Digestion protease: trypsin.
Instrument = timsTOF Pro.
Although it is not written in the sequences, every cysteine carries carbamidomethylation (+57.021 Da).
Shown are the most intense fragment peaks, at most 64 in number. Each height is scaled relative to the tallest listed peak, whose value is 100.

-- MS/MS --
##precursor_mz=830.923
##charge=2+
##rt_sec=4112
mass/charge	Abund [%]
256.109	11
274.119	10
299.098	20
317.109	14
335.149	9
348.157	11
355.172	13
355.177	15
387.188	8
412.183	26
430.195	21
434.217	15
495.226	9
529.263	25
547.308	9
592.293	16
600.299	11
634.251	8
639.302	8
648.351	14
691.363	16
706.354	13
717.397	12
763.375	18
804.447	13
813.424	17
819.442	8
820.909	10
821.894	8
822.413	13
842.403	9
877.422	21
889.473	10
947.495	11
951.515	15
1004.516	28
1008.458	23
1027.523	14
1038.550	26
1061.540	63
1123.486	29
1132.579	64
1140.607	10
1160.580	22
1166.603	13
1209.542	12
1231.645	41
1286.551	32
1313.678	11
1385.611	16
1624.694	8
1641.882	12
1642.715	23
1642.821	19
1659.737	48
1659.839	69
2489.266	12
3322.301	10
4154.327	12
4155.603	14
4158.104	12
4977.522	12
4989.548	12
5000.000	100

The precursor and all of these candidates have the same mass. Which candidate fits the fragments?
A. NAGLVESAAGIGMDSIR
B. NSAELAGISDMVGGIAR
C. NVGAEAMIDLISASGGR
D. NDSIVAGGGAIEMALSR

D
The number of matched b and y ions is 1 for A, 0 for B, 0 for C and 12 for D.

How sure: 0.99
Interpreted peaks:
ion	m/z
b3-H2O	299.098
b3	317.109
b4-H2O	412.183
b4	430.195
b5	529.263
b6	600.299
b7-H2O	639.302
y6	706.354
y7	819.442
precursor-NH3^2	822.413
b10	842.403
y9	947.495
y10	1004.516
y11	1061.540
y12	1132.579
y13	1231.645